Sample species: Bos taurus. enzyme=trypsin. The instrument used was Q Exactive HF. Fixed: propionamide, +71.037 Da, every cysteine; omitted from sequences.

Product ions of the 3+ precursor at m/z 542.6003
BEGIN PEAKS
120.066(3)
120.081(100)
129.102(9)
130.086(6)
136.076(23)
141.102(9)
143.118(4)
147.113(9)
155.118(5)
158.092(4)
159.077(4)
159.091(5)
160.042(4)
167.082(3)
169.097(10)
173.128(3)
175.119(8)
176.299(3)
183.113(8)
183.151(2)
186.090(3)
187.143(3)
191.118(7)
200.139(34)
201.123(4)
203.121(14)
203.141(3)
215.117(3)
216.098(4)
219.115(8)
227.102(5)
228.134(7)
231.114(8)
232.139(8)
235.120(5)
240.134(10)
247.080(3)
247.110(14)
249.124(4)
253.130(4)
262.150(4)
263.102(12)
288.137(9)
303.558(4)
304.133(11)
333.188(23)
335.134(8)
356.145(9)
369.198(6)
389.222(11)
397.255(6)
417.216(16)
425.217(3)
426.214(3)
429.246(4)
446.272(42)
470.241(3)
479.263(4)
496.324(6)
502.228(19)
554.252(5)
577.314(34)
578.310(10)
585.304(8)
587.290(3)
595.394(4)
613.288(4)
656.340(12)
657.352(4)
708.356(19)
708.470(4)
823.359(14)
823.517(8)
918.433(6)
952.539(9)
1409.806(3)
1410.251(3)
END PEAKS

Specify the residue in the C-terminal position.
Arginine, written R.

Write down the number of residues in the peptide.
Number of residues: 15.

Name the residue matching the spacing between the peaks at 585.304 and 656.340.
The gap comes to 71.036. The residue that fits is alanine (A), residue mass 71.037.

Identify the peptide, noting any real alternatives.
M(+15.99)VGIPAAFDMMLTGR
Assignment confidence: almost certain

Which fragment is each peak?
175.119 = y1, 232.139 = y2, 333.188 = y3, 446.272 = y4, 577.314 = y5, 708.356 = y6, 247.110 = b2, 304.133 = b3, 417.216 = b4, 585.304 = b6, 656.340 = b7, 918.433 = b9, 158.092 = y1-NH3, 215.117 = y2-NH3, 429.246 = y4-NH3, 183.113 = b2-CH4SO, 240.134 = b3-CH4SO, 219.115 = a2, 389.222 = a4, 141.102 = internal-PA-CO, 159.077 = internal-TG, 169.097 = internal-PA, 263.102 = internal-FD, 502.228 = internal-PAAFD, 120.081 = immonium F

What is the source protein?
enoyl-CoA hydratase (HADHA, A0A3Q1NDR1), residues 199 to 213.

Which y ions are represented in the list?
y1, y2, y3, y4, y5 and y6.